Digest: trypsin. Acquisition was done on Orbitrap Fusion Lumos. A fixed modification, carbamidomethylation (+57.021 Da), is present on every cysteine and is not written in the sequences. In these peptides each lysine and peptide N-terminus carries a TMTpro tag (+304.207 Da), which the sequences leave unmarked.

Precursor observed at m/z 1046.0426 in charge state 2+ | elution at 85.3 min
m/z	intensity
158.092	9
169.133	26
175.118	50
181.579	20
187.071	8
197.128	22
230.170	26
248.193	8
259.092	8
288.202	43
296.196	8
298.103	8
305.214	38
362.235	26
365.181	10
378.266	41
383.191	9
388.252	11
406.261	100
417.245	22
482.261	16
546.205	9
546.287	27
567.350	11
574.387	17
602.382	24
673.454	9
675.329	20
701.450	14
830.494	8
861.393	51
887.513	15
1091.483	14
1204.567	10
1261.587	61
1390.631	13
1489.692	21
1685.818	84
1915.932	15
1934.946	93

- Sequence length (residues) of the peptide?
  Its length is 16 residues.

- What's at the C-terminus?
  The residue is arginine (R).

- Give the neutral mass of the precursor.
  Taking the proton mass 1.00728 off the m/z and then multiplying by 2 gives 2090.071 Da.

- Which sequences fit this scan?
  TPVVEGLTEGEEEELR
Confidence in the match: 99%

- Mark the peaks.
  y1-NH3+	158.092
internal-PV-CO	169.133
y1+	175.118
internal-EG	187.071
internal-PV	197.128
internal-EE	259.092
y2+	288.202
internal-PVV	296.196
whole tag	305.214
a1+	378.266
b1+	406.261
y3+	417.245
internal-PVVEG	482.261
y4+	546.287
a3+	574.387
b3+	602.382
a4+	673.454
y5+	675.329
b4+	701.450
b5+	830.494
y7+	861.393
b6+	887.513
y9+	1091.483
y10+	1204.567
y11+	1261.587
y12+	1390.631
y13+	1489.692
y15+	1685.818

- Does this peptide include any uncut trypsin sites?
  None.